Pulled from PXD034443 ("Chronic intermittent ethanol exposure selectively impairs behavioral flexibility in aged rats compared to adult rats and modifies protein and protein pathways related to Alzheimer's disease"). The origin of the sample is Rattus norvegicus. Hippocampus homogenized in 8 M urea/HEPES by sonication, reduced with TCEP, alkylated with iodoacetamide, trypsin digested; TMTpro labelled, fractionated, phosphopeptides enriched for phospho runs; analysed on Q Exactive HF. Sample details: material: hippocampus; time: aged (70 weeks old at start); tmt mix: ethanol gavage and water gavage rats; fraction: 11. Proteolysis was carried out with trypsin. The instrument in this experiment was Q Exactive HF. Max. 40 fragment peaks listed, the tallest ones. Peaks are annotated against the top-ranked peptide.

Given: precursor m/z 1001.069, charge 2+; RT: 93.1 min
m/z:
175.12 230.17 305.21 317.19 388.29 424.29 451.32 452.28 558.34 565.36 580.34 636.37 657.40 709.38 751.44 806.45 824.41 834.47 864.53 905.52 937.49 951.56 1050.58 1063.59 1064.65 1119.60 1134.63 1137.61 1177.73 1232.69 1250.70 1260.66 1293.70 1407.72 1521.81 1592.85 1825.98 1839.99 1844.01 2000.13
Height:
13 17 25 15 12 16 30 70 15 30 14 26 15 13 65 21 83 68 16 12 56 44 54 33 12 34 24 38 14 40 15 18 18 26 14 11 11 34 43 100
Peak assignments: [(451.32, "y1"), (565.36, "y2"), (751.44, "y3"), (864.53, "y4"), (951.56, "y5"), (1064.65, "y6"), (1177.73, "y7"), (452.28, "b1"), (580.34, "b2"), (709.38, "b3"), (824.41, "b4"), (937.49, "b5"), (1050.58, "b6"), (1137.61, "b7"), (1250.70, "b8"), (1119.60, "b7-H2O"), (1232.69, "b8-H2O"), (424.29, "a1"), (305.21, "cleaved tag")]
Match: [+304.2071]-FQEDIISIWNK[+304.2071] (99%)
Elemental formula: C81[13C]14H147N17[15N]4O25; Monoisotopic mass: 2000.1228 Da; Intensity explained: 55%; Measured neutral mass: 2000.123 Da